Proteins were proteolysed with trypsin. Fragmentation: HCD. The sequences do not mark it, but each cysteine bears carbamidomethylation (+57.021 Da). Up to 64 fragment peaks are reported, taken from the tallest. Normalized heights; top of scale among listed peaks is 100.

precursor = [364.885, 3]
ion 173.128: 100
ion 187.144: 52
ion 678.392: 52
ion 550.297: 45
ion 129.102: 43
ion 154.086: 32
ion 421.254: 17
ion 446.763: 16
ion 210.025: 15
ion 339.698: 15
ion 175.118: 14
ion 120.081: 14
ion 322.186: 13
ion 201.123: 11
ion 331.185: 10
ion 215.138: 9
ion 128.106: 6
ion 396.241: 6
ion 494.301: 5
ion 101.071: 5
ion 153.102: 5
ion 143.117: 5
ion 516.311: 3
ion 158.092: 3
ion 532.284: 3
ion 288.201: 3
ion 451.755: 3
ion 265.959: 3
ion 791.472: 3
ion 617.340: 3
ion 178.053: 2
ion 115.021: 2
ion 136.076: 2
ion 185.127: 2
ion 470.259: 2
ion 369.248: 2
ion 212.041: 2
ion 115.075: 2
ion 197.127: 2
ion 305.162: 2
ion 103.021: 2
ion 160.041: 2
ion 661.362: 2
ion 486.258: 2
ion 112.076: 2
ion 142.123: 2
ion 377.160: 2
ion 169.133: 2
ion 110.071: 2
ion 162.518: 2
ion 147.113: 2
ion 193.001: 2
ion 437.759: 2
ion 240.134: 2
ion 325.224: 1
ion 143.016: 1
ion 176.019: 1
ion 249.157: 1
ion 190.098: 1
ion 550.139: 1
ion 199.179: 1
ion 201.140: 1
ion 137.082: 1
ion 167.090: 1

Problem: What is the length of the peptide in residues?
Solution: It contains 9 residues.

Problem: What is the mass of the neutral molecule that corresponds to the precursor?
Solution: It is 1091.633 Da, since (m/z − 1.00728) × 3 gives that value.

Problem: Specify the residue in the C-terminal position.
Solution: R, that is, arginine.

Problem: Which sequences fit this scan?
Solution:
1. SLTLKEVFR - 99%

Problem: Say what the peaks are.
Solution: imm(F) = 120.08 | y1-NH3 = 158.09 | a2 = 173.13 | y1 = 175.12 | internal LT-CO = 187.14 | internal LT-H2O = 197.13 | b2 = 201.12 | internal LT = 215.14 | y2-NH3 = 305.16 | y2 = 322.19 | y5-NH3++ = 331.19 | y5++ = 339.70 | y6++ = 396.24 | y3 = 421.25 | y7-H2O++ = 437.76 | y7++ = 446.76 | y8-H2O++ = 494.30 | y4-H2O = 532.28 | y4 = 550.30 | y5-NH3 = 661.36 | y5 = 678.39 | y6 = 791.47